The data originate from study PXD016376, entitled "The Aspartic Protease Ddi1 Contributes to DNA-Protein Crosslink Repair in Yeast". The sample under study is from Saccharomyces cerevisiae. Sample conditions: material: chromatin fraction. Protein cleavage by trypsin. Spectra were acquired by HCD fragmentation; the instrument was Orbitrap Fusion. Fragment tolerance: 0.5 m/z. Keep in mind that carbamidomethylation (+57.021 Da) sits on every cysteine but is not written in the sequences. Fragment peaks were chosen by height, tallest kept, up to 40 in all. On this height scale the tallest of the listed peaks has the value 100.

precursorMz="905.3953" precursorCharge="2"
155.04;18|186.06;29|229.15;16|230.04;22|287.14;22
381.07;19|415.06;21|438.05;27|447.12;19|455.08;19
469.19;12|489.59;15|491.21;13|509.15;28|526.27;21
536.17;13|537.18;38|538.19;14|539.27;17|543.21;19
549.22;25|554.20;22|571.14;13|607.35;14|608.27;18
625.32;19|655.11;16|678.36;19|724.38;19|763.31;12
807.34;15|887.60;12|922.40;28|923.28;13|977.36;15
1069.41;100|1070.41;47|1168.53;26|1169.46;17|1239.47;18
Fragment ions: 155.04 = y1, 186.06 = b2, 415.06 = b4, 455.08 = b5-NH3, 543.21 = a6, 549.22 = y4, 554.20 = b6-NH3, 571.14 = b6, 625.32 = b7-NH3, 678.36 = y5, 724.38 = b8-NH3, 807.34 = y6, 922.40 = y7, 923.28 = y7 M+1, 1069.41 = y8, 1070.41 = y8 M+1, 1168.53 = y9, 1169.46 = y9 M+1, 1239.47 = y10
Proposed peptide: ANNDGVAVFDEECSFK(+8), 0.99
Chemical formula: C70[13C]6H112N18[15N]2O29S; Calculated monoisotopic mass: 1808.7767 Da; Intensity explained: 56%; Cleavages seen: 10 of 15; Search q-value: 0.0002; Taxon: Saccharomyces cerevisiae; Precursor neutral mass: 1808.776 Da; Residues whose order the peaks leave open: A1-N2, N3-D4, G5-V6, C13-F15